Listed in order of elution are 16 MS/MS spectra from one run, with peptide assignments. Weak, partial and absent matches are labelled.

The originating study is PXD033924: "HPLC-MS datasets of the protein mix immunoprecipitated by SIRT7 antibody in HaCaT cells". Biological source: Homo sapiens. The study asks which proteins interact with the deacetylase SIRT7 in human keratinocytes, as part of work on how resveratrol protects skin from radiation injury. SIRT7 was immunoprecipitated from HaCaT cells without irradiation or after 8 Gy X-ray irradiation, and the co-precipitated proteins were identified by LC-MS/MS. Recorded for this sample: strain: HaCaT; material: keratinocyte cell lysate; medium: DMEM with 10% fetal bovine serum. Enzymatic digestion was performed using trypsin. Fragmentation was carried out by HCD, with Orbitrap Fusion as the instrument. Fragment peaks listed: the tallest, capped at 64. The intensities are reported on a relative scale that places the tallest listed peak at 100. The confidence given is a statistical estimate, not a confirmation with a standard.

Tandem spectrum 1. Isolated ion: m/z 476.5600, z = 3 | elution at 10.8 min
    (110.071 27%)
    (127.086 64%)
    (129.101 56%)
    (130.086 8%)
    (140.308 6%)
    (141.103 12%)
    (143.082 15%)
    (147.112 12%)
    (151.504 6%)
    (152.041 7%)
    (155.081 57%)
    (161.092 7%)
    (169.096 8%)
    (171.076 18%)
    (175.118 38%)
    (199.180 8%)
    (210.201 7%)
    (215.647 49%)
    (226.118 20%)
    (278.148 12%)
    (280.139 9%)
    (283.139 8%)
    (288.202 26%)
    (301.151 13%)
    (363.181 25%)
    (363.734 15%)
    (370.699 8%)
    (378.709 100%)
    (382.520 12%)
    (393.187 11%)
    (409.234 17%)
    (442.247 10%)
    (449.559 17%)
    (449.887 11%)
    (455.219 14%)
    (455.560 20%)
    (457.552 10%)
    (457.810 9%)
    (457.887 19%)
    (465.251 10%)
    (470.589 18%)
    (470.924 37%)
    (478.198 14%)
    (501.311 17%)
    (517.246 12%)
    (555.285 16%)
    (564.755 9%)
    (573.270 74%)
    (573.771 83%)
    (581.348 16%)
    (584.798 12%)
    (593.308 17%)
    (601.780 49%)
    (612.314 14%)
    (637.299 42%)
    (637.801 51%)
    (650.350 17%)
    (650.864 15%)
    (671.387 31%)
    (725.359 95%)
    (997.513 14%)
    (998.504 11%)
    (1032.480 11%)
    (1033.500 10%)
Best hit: GPAGP(+15.99)P(+15.99)GHP(+15.99)GP(+15.99)P(+15.99)GPR
P(correct): 0.60
Next best: GPAGP(+15.99)P(+15.99)GHP(+15.99)GPP(+15.99)GP(+15.99)R [0.10]
Observed mass: 1426.658 Da
Assigned peaks under the best match:
y(7) 725.359
y(11)^2 13C 573.771
y(11)^2 573.270
a(2) 127.086
b(2) 155.081
y(13)^2 13C 637.801
y(12)^2 601.780
y(13)^2 637.299
y(1) 175.118
immonium H 110.071
y(7)^2 363.181
b(3) 226.118
y(5) 555.285
y(6) 612.314
y(5)^2 278.148
y(10) 1032.480
y(14)^3 457.552
y(4) 442.247
y(11)-NH3^2 564.755
b(4) 283.139

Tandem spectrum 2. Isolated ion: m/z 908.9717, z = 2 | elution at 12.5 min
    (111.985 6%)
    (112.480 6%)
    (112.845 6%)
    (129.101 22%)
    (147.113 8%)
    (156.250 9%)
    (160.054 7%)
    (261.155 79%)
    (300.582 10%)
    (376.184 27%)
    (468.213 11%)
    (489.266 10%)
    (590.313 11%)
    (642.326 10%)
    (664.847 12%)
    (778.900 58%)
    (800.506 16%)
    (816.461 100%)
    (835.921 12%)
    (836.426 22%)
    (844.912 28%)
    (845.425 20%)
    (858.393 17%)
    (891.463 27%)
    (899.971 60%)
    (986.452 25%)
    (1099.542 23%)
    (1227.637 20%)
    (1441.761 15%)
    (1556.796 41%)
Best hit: VRQEESEQIKTLN(+0.98)NK
P(correct): 0.99
Chemical formula: C75H129N23O29
Bond coverage: 9 of 14
Taxon: Homo sapiens
Observed mass: 1815.929 Da
Assigned peaks:
y(2) 261.155
prec-H2O^2 899.971
b(13)^2 778.900
b(13) 1556.796
y(3) 376.184
b(8) 986.452
b(9) 1099.542
y(1)-H2O 129.101
b(14)^2 13C 836.426
b(10) 1227.637
b(7) 858.393
b(12) 1441.761
b(11)^2 664.847
b(14)^2 835.921
y(5) 590.313
y(4) 489.266
b(5) 642.326
y(1) 147.113

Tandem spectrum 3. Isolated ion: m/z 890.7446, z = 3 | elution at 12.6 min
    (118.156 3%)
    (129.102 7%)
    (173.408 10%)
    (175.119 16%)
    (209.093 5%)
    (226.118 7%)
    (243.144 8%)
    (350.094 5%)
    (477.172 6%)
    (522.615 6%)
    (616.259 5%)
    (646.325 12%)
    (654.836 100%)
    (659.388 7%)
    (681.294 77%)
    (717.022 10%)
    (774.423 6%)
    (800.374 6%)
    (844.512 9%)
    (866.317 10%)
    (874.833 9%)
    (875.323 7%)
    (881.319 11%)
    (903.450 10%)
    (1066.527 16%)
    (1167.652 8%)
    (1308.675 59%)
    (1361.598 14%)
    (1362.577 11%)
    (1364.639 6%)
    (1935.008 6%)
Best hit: ARSWPASGHVHTQAGQGM(+15.99)RGYEDR
P(correct): 0.25
Observed mass: 2669.212 Da
Assigned peaks:
y(1) 175.119

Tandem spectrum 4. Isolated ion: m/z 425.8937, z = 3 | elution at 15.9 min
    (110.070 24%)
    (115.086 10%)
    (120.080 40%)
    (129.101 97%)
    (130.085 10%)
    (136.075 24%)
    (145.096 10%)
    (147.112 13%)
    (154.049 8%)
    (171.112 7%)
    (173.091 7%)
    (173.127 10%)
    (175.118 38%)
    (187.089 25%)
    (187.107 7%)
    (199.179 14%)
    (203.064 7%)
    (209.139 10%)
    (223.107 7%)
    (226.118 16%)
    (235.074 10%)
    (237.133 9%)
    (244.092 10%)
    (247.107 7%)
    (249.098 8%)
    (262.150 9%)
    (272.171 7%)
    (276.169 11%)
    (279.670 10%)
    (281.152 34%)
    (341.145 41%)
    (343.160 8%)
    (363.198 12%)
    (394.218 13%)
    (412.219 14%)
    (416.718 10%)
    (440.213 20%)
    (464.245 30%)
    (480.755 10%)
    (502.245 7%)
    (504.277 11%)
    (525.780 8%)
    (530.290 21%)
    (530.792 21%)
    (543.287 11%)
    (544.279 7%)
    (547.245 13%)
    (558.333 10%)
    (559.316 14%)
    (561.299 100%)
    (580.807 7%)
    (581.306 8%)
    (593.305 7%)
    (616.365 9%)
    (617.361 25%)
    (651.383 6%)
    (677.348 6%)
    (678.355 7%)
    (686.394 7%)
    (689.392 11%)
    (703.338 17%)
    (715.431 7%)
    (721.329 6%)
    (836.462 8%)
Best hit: PQDVFKPTTSR
P(correct): 0.99
Chemical formula: C56H90N16O18
Bond coverage: 9 of 10
Taxon: Homo sapiens
Observed mass: 1274.659 Da
Assigned peaks:
y(5) 561.299
b(3) 341.145
immonium F 120.080
y(1) 175.118
y(5)^2 281.152
y(4) 464.245
b(4) 440.213
b(2) 226.118
a(4) 412.219
y(3) 363.198
y(6) 689.392
y(5)-H2O 543.287
y(2) 262.150
y(10)-H2O^2 13C 581.306
y(7) 836.462
internal QDV 343.160
y(9)^2 525.780
y(10)-H2O^2 580.807

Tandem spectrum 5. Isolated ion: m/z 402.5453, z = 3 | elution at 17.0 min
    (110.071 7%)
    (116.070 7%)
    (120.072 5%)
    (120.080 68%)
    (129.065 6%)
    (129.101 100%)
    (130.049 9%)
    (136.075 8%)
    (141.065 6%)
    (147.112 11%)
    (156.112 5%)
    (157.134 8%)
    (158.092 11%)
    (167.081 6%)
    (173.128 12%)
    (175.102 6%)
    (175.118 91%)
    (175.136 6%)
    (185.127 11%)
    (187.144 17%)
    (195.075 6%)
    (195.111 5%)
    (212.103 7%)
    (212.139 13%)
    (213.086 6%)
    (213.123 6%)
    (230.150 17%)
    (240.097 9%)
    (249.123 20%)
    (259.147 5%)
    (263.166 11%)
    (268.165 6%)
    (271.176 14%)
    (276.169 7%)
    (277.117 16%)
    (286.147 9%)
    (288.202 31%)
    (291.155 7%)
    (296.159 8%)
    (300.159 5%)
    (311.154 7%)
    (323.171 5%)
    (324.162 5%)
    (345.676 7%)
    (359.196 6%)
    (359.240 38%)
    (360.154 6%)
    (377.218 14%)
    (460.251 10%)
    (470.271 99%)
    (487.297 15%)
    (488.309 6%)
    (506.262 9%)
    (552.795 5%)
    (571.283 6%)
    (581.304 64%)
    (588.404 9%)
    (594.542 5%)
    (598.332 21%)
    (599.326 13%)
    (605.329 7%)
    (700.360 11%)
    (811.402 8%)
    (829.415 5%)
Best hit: TKFETEQ(-17.03)ALR
P(correct): 0.50
Observed mass: 1204.614 Da
Assigned peaks:
y(4) 470.271
y(1) 175.118
immonium F 120.080
y(5)-H2O 581.304
y(3) 359.240
y(2) 288.202
internal FE-CO 249.123
b(2) 230.150
internal FE 277.117
y(2)-NH3 271.176
b(3) 377.218
y(5) 599.326
b(2)-H2O 212.139
y(1)-NH3 158.092
internal AL 185.127
y(6) 700.360
b(4) 506.262
internal Q(-17.03)AL 296.159
y(7)-H2O 811.402
internal AL-CO 157.134
internal KF 276.169
y(5)-H2O^2 291.155
b(2)-NH3 213.123
y(5)^2 300.159
y(7) 829.415
y(9)^2 552.795

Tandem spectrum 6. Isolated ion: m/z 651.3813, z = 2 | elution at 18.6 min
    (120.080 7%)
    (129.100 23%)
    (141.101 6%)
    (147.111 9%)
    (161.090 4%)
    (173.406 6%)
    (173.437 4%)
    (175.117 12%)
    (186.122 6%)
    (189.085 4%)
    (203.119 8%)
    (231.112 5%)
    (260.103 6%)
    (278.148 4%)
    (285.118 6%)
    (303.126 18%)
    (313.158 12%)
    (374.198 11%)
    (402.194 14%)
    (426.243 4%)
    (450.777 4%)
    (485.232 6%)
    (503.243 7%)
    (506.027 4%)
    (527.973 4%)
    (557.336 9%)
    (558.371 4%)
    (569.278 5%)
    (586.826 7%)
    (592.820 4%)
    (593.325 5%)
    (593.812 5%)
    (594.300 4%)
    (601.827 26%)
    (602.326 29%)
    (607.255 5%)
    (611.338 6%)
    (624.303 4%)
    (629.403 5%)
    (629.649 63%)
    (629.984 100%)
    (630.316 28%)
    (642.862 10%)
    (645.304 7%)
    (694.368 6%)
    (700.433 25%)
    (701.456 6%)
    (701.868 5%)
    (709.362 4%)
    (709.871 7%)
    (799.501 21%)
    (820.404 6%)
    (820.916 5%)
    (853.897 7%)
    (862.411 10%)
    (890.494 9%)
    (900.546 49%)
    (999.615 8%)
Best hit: STNVTVAAAR(+14.02)GIK
P(correct): 0.85
Chemical formula: C55H100N18O18
Bond coverage: 8 of 12
Taxon: Homo sapiens
Observed mass: 1300.748 Da
Assigned peaks:
y(9) 900.546
b(6) 602.326
y(7) 700.433
y(1)-H2O 129.100
y(8) 799.501
b(3) 303.126
b(4) 402.194
a(4) 374.198
prec-NH3^2 642.862
y(11)^2 557.336
y(1) 147.111
y(10) 999.615
b(5) 503.243
b(3)-H2O 285.118
b(5)-H2O 485.232
y(6) 629.403
y(5) 558.371
a(2) 161.090
y(9)^2 450.777
b(2) 189.085

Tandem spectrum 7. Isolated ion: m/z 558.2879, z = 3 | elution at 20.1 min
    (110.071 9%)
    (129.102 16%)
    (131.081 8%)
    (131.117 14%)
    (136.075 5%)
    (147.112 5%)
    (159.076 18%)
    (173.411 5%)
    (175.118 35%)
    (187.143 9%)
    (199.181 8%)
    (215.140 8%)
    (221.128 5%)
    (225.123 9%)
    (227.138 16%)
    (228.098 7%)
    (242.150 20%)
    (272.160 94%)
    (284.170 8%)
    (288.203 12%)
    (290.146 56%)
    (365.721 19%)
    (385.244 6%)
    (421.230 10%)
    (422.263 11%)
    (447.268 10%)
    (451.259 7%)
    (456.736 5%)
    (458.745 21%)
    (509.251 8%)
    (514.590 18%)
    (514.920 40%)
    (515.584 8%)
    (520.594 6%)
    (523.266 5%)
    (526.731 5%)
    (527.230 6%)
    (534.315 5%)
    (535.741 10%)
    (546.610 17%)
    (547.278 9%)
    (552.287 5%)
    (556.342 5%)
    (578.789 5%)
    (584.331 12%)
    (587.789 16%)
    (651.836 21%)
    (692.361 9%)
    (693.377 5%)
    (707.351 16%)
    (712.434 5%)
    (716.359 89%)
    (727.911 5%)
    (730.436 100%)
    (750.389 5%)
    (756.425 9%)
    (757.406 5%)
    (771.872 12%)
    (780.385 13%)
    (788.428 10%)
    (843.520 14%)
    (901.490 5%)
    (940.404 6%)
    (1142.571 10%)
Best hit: LQEKEELRELN(+0.98)DR
P(correct): 0.90
Chemical formula: C69H117N21O27
Bond coverage: 8 of 12
Observed mass: 1671.842 Da
Assigned peaks:
y(11)^2 716.359
y(2) 290.146
y(1) 175.118
y(10)^2 651.836
y(7)^2 458.745
b(2) 242.150
y(11)-H2O^2 707.351
y(9)^2 587.789
y(12)^2 780.385
y(12)-NH3^2 771.872
b(11)^2 692.361
b(2)-NH3 225.123
y(12)^3 520.594
y(8)^2 523.266
prec-H2O^3 552.287

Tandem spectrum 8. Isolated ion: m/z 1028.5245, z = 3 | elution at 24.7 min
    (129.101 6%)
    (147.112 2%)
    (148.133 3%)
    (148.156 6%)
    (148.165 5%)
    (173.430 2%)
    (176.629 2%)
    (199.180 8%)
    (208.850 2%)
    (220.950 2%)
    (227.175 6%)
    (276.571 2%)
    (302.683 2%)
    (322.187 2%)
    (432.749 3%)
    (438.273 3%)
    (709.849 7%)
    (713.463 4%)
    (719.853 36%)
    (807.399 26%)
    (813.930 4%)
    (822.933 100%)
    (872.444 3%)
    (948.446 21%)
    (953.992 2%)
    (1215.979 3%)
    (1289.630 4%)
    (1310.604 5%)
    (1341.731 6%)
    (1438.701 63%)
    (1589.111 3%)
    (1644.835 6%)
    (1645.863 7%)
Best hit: not identified
Observed mass: 3082.552 Da

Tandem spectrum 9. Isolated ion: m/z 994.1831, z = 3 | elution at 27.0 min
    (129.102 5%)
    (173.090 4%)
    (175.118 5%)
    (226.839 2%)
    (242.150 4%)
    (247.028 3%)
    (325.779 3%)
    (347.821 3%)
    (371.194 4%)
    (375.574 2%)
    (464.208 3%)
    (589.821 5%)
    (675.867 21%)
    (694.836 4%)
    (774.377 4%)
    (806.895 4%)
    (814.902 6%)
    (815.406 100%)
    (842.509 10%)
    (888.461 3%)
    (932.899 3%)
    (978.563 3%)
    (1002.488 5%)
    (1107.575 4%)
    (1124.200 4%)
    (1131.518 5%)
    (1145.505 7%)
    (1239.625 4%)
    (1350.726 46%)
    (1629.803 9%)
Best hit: FPKLMVPRFSFPAPSSEDDVFIPTVR as its M+1 isotope
P(correct): 0.60
Observed mass: 2979.527 Da (M+1 peak)
Assigned peaks:
y(15)^2 815.406
b(11) 1350.726
b(11)^2 675.867
y(15) 1629.803
y(1) 175.118
y(15)-NH3^2 806.895

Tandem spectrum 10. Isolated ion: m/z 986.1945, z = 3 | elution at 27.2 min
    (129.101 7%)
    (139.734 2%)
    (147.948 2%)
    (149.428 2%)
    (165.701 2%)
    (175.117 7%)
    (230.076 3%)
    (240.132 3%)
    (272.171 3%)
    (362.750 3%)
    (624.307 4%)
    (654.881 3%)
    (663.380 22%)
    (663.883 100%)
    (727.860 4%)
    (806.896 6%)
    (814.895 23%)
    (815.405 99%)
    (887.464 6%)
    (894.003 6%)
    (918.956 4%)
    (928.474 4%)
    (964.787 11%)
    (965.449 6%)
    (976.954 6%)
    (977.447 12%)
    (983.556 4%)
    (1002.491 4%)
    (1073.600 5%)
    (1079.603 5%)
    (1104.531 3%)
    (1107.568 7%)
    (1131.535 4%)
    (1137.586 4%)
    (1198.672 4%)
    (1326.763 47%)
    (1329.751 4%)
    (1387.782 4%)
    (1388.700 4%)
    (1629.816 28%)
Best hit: none found
Observed mass: 2955.562 Da

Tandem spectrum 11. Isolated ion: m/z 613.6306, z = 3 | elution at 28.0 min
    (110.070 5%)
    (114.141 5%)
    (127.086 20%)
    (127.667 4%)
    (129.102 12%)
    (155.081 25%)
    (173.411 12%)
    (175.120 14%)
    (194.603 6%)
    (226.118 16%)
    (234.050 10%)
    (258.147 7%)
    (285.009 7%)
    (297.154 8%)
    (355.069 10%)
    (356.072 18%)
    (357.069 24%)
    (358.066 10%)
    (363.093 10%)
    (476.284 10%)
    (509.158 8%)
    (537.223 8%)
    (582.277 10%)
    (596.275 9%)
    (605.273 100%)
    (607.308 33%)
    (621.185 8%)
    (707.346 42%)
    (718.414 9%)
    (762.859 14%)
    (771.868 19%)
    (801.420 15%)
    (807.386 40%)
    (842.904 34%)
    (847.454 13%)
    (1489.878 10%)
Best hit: GPAAEAEPEHSFDGLRR
P(correct): 0.90
Chemical formula: C78H119N25O27
Bond coverage: 6 of 16
Taxon: Homo sapiens
Observed mass: 1837.870 Da
Assigned peaks:
y(12)^2 707.346
y(14)^2 807.386
y(15)^2 842.904
y(10)^2 607.308
b(2) 155.081
a(2) 127.086
y(13)^2 771.868
b(3) 226.118
y(1) 175.120
y(13)-H2O^2 762.859
b(4) 297.154
immonium H 110.070

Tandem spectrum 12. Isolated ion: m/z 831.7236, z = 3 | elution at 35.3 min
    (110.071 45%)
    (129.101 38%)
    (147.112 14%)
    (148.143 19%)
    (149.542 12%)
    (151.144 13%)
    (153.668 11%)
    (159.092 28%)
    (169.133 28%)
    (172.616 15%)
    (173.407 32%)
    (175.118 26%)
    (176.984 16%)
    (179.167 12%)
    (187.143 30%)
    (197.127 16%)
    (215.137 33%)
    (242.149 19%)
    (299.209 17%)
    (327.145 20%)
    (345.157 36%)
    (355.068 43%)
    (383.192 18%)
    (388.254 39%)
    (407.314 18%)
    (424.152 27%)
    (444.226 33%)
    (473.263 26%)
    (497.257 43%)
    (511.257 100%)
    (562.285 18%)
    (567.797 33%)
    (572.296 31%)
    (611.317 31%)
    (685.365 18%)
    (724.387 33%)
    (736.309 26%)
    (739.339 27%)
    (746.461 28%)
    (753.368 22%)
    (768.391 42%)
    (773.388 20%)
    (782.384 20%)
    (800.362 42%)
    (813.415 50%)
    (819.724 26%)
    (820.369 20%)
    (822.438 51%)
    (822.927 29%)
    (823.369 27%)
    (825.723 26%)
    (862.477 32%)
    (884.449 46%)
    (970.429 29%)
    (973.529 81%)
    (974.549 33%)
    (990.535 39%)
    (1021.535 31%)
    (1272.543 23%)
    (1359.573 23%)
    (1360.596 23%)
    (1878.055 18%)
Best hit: RLLEGEDAHLSSSQFSS(+27.99)GSQSSR
P(correct): 0.10
Next best: RLLEGEDAHLSSSQFSSGS(+27.99)QSSR [0.10]; RLLEGEDAHLSSSQFSSGSQS(+27.99)SR [0.10]; RLLEGEDAHLSSSQFSSGSQSS(+27.99)R [0.10]
Observed mass: 2492.149 Da
Assigned peaks under the best match:
b(9)^2 511.257
b(7) 813.415
b(8) 884.449
immonium H 110.071
b(10)^2 567.797
b(11)^2 611.317
y(9) 970.429
y(8) 823.369
prec-H2O^3 825.723
y(7) 736.309
y(1) 175.118
y(12) 1272.543
y(13) 1359.573
b(14)-H2O^2 753.368

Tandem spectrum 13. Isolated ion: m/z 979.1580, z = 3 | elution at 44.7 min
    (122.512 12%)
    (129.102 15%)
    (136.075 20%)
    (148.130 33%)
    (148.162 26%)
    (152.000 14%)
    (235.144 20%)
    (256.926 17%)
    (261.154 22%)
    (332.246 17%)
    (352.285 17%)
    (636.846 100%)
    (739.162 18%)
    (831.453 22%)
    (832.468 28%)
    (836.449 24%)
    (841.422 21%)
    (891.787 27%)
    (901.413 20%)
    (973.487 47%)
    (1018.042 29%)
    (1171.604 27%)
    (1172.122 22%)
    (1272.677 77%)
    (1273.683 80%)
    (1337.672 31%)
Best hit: YVDSEGHLYTVPIREQGNIYKPN(+0.98)NK
P(correct): 0.40
Next best: YVDSEGHLYTVPIREQGN(+0.98)IYKPNNK [0.10]; YVDSEGHLYTVPIREQGNIYKPNN(+0.98)K [0.05]
Observed mass: 2934.452 Da
Assigned peaks under the best match:
prec-NH3^3 973.487
y(17)^2 1018.042
y(20)^2 1171.604
y(23)^3 891.787
y(14)^2 836.449
y(2) 261.154
a(2) 235.144
b(8) 901.413
immonium Y 136.075
y(1)-H2O 129.102

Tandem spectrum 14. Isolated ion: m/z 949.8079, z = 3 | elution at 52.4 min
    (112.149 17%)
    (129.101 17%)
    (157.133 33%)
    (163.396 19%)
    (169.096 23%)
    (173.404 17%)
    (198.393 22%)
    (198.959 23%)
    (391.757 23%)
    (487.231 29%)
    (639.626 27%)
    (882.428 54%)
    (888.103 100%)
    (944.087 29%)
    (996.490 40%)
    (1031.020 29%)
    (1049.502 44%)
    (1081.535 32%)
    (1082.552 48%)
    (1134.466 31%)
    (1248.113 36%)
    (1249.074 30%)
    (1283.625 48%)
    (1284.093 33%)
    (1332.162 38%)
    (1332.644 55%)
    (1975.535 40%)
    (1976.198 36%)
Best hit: LAPASNMTSQRPVSSTGIN(+0.98)FDNPSVQK
P(correct): 0.35
Next best: LAPASNMTSQRPVSSTGINFDN(+0.98)PSVQK [0.10]; LAPASNMTSQRPVSSTGINFDNPSVQ(+0.98)K [0.05]
Observed mass: 2846.402 Da
Assigned peaks under the best match:
y(24)^2 1283.625
y(9) 1049.502
y(25)^2 1332.162
y(23)^2 1248.113
a(2) 157.133
b(20)^2 1031.020

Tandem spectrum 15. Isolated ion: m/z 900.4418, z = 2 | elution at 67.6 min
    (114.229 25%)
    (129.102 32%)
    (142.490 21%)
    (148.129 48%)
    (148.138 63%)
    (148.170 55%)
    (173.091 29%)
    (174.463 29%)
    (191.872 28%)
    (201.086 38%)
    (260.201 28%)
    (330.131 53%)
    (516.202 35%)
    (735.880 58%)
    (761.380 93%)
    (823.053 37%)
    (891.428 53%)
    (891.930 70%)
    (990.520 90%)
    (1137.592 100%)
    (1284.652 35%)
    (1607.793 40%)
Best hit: AEEWFFTKTEELNR
P(correct): 0.90
Chemical formula: C82H118N20O26
Bond coverage: 6 of 13
Taxon: Homo sapiens
Observed mass: 1798.869 Da
Assigned peaks:
y(9) 1137.592
y(6) 761.380
y(8) 990.520
prec-NH3^2 891.930
y(11)^2 735.880
prec-H2O^2 891.428
b(3) 330.131
b(2) 201.086
y(10) 1284.652
b(4) 516.202
a(2) 173.091

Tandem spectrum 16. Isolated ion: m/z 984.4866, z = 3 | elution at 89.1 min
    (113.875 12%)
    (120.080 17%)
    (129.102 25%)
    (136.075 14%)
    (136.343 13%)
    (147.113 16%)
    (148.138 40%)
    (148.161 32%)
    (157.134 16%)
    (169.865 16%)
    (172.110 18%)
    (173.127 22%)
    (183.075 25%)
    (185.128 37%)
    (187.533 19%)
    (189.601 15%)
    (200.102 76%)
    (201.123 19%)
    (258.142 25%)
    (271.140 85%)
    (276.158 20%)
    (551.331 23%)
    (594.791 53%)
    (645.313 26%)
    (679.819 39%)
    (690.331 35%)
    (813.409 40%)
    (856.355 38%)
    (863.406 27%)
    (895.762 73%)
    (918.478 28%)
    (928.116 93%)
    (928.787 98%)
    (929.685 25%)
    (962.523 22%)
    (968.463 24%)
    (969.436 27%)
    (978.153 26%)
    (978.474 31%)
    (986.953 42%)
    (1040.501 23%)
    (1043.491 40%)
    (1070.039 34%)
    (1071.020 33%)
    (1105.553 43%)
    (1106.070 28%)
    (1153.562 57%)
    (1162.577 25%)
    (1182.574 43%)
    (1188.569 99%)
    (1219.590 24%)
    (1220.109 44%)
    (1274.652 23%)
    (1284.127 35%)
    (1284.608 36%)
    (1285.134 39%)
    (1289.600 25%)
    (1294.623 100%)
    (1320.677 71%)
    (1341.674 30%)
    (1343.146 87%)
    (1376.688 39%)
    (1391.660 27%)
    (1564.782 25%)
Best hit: AQALEDLAGFKELFQTPGTDKPTTDEK as its M+1 isotope
P(correct): 0.25
Next best: AQALEDLAGFKELFQ(+0.98)TPGTDKPTTDEK [0.10]
Observed mass: 2950.438 Da (M+1 peak)
Assigned peaks under the best match:
y(11) 1188.569
b(3) 271.140
b(2) 200.102
y(11)^2 594.791
y(20)^2 1105.553
y(23)^2 1284.127
y(6) 690.331
y(19)^2 1070.039
prec-NH3^3 978.474
prec-H2O^3 978.153
y(12)^2 645.313
y(2)-H2O 258.142
b(2)-NH3 183.075
y(1)-H2O 129.102
y(22)^2 1219.590
y(2) 276.158
a(2) 172.110
immonium F 120.080
y(1) 147.113